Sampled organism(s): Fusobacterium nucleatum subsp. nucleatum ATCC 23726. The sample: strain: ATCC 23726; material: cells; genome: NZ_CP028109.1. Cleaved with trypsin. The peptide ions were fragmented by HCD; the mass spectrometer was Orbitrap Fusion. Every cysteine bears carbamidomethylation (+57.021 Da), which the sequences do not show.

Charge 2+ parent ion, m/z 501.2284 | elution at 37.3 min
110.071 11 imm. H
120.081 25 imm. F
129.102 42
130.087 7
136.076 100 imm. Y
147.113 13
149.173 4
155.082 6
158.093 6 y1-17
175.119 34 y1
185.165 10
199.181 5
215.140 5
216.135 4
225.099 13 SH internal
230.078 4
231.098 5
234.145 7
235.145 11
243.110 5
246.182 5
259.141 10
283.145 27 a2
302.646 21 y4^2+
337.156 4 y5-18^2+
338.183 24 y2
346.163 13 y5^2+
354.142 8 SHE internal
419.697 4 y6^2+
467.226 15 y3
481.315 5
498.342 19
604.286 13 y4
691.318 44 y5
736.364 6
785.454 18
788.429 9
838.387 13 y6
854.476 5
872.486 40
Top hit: YFSHEYR
Confidence: 99%
Lower-ranked matches: -
Modifications: none; Molecular formula: C47H60N12O13; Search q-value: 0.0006; Observed mass: 1000.442 Da; Residues whose order the peaks leave open: none